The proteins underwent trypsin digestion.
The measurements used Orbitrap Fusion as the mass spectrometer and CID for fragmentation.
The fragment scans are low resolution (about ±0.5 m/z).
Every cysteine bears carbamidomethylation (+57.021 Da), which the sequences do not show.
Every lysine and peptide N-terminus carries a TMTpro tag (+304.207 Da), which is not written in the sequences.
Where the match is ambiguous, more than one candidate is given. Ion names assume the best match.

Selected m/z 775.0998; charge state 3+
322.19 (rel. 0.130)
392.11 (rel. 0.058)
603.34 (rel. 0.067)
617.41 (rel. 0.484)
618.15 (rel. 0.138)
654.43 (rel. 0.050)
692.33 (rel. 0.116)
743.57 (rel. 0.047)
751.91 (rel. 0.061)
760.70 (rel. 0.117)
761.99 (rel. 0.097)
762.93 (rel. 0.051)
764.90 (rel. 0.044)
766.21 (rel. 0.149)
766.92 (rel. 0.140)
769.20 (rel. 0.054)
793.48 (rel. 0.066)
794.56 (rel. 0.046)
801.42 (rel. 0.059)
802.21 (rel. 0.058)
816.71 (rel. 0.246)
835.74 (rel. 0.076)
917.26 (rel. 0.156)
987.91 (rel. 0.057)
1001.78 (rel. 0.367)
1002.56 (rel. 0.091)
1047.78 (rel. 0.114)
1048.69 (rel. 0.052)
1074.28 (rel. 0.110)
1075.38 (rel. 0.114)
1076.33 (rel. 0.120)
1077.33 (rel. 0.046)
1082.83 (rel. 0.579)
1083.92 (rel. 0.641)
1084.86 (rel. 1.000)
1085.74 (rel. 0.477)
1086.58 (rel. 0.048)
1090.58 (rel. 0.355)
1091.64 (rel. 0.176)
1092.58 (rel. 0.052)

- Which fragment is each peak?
  322.19 [y2 +FR] | 692.33 [y6] | 793.48 [y7 +T] | 1090.58 [y10 +PSL] | 761.99 [y11 2+ +K] | 835.74 [y12 2+ +F] | 917.26 [y13 2+ +Y] | 392.11 [b1 +S] | 654.43 [b3 +VY] | 801.42 [b4 +F] | 617.41 [b5 2+ +K] | 766.21 [b8 2+ +PSL] | 816.71 [b9 2+ +T] | 1001.78 [b13 2+] | 1075.38 [b14 2+ +F] | 769.20 [precursor-H2O 3+] | 1091.64 [y10 13C]

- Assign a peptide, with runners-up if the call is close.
  SVYFKPSLTPSGEFR
Probability: 0.99